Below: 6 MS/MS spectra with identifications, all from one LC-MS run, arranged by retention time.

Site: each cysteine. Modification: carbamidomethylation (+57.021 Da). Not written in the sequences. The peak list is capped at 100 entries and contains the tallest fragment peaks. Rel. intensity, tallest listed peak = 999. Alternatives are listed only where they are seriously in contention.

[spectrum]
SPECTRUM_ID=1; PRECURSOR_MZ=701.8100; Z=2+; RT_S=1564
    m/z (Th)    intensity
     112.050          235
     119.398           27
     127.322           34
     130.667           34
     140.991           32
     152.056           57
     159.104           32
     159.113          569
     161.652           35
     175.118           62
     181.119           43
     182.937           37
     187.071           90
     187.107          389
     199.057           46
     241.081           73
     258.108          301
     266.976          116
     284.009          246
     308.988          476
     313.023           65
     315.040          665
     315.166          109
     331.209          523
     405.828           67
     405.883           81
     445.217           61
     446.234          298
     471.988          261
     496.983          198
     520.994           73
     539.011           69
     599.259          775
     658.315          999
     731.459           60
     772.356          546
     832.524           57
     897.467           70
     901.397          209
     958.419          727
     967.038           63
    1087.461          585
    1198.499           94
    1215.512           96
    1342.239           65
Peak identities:
  159.113 a2
  175.118 y1
  187.071 internal-EG
  187.107 b2
  258.108 internal-QE
  315.166 b3
  331.209 y3
  446.234 y4
  599.259 y11-H2O++
  658.315 y6
  772.356 y7
  901.397 y8
  958.419 y9
  1087.461 y10
  1198.499 y11-NH3
  1215.512 y11
Proposed peptide: SVQEGENPDDGVR at M+1 0.90
Protein: RNA-binding protein 34 (RBM34, P42696); Protein positions: 14-26; Species: Homo sapiens

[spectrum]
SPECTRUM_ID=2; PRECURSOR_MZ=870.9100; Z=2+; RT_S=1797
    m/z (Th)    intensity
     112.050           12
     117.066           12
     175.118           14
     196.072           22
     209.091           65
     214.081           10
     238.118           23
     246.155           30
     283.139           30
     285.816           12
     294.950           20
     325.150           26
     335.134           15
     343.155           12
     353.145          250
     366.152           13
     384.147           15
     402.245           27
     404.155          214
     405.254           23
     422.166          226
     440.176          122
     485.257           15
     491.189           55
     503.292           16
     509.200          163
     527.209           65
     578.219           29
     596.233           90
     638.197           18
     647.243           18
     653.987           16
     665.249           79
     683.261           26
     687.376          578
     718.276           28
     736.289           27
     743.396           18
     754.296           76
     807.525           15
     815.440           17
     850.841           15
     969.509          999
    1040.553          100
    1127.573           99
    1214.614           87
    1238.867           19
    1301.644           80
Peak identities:
  175.118 y1
  209.091 b2
  238.118 a3
  246.155 y2
  283.139 internal-PGQ
  325.150 a4
  335.134 b4-H2O
  353.145 b4
  402.245 y4
  422.166 b5-H2O
  440.176 b5
  485.257 y10++
  503.292 y5
  509.200 b6-H2O
  527.209 b6
  596.233 b7-H2O
  683.261 b8-H2O
  687.376 y7
  754.296 b9-H2O
  815.440 y8
  969.509 y10
  1040.553 y11
  1127.573 y12
  1214.614 y13
  1301.644 y14
Proposed peptide: (-17.03)-QPGSSSSSAPGQPSTGVAR 0.99
Protein: Protein SPT2 homolog (SPTY2D1, Q68D10); Protein positions: 370-388; Species: Homo sapiens

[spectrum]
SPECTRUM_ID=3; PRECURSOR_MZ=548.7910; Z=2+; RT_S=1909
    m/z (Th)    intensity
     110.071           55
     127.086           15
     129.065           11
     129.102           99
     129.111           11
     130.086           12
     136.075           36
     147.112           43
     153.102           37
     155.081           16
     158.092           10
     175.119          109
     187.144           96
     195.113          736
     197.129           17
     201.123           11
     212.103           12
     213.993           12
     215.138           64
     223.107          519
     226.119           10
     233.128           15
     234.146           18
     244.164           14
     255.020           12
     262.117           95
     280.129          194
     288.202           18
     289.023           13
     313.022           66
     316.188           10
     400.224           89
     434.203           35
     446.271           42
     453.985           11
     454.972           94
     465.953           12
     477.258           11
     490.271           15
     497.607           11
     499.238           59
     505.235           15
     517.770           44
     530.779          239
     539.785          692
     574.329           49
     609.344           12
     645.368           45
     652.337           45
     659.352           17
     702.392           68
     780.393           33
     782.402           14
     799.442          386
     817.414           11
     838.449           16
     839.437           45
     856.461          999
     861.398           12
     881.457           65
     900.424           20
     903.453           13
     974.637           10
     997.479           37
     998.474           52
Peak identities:
  127.086 internal-PG-CO
  129.065 internal-GA
  155.081 internal-PG
  158.092 y1-NH3
  175.119 y1
  212.103 internal-GPG
  223.107 b2-H2O
  226.119 internal-PGA
  280.129 b3-H2O
  288.202 y2
  400.224 y8++
  434.203 b5-H2O
  446.271 y4
  477.258 y10++
  505.235 b6-H2O
  539.785 parent-H2O++
  574.329 y5
  645.368 y6
  702.392 y7
  799.442 y8
  838.449 y9-H2O
  839.437 y9-NH3
  856.461 y9
Proposed peptide: (+42.01)-TPGPGAQSALR 0.99
Protein: Small ribosomal subunit protein uS11 (RPS14, P62263); Protein positions: 107-117; Species: Homo sapiens

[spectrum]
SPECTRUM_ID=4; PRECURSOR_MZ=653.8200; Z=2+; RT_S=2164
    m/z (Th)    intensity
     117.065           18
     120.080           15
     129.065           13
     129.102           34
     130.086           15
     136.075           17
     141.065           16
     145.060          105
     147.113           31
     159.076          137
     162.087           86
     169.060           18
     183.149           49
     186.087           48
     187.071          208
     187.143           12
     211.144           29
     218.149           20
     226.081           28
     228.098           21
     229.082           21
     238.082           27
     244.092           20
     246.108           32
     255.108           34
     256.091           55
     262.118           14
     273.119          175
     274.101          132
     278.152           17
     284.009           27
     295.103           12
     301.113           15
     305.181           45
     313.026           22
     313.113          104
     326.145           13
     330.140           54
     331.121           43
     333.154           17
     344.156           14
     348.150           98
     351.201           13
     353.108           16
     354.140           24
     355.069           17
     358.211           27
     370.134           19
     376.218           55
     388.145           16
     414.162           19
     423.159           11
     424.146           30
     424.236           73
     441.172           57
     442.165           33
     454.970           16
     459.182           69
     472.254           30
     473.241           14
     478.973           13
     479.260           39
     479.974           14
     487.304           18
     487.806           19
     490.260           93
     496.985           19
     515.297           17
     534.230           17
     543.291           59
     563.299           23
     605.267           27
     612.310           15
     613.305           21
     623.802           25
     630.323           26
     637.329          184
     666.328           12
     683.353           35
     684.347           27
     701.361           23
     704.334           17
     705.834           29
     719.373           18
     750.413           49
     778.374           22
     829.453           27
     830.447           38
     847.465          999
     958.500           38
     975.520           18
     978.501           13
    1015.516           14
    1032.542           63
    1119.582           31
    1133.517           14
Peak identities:
  117.065 internal-SG-CO
  120.080 immonium F
  129.102 y1-H2O
  130.086 y1-NH3
  145.060 internal-SG
  147.113 y1
  159.076 a2
  169.060 b2-H2O
  183.149 internal-PI-CO
  186.087 internal-GQ
  187.071 b2
  211.144 internal-PI
  218.149 y2
  246.108 a3
  255.108 internal-SGQ-H2O
  256.091 b3-H2O
  262.118 internal-FN
  273.119 internal-SGQ
  274.101 b3
  305.181 y3
  313.113 b4-H2O
  331.121 b4
  333.154 internal-FNA
  344.156 internal-ASGQ
  358.211 y4-H2O
  376.218 y4
  424.236 y8++
  441.172 b5-H2O
  459.182 b5
  472.254 y5-H2O
  479.260 y9-H2O++
  490.260 y5
  543.291 internal-PIFNA
  630.323 internal-PIFNAS
  637.329 y6
  750.413 y7
  829.453 y8-H2O
  847.465 y8
  958.500 y9-NH3
  975.520 y9
  1015.516 y10-NH3
  1032.542 y10
  1119.582 y11
Proposed peptide: DASGQPIFNASAK at M+1 0.90
Protein: NF-kappa-B-repressing factor (NKRF, O15226); Protein positions: 323-335; Species: Homo sapiens

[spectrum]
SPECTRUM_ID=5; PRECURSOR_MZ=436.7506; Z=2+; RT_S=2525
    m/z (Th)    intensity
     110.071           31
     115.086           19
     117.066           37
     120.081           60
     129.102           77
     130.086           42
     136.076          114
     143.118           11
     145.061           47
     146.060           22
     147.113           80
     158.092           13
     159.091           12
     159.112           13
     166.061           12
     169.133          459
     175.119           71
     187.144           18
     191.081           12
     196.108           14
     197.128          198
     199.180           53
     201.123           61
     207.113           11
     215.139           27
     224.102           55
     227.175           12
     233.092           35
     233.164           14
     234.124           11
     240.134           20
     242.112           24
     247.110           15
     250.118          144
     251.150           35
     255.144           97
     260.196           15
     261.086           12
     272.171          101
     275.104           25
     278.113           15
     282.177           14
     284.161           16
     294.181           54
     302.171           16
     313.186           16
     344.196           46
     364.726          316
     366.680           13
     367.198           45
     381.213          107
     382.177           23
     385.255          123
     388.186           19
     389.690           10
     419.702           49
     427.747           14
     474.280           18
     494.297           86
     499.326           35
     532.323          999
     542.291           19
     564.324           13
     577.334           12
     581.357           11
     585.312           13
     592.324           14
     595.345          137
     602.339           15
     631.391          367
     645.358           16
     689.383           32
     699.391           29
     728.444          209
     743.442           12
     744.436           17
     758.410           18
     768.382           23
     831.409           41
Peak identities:
  117.066 a2
  120.081 immonium F
  145.061 b2
  158.092 y1-NH3
  169.133 internal-PV-CO
  175.119 y1
  197.128 internal-PV
  224.102 b3-H2O
  242.112 b3
  255.144 y2-NH3
  272.171 y2
  284.161 internal-SPV
  344.196 internal-PVF
  364.726 y6++
  385.255 y3
  427.747 parent-H2O++
  532.323 y4
  631.391 y5
  728.444 y6
Proposed peptide: GSPVFLPR 0.99
Protein: Cyclin-dependent kinase 12 (CDK12, Q9NYV4); Protein positions: 422-429; Species: Homo sapiens

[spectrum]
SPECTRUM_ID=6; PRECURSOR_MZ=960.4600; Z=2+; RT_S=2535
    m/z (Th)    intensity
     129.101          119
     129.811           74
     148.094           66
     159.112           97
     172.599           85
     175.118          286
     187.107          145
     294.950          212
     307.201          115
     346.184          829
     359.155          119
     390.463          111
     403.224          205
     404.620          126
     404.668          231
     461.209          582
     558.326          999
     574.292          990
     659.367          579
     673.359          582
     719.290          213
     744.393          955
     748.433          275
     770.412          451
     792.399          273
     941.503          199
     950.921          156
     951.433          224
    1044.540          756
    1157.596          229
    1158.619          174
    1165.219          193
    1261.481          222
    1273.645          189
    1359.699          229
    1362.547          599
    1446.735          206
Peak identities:
  159.112 a2
  175.118 y1
  187.107 b2
  346.184 y3
  359.155 b4
  461.209 y4
  574.292 y5
  673.359 y6
  744.393 y7
  951.433 parent-NH3++
  1044.540 y10
Proposed peptide: SVGDNSSDLSNVAVIDGNR at M+1 0.90
Protein: Elongator complex protein 1 (ELP1, O95163); Protein positions: 380-398; Species: Homo sapiens

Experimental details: Species sampled: Homo sapiens. Cleaved with trypsin. Precursor fragmentation: HCD.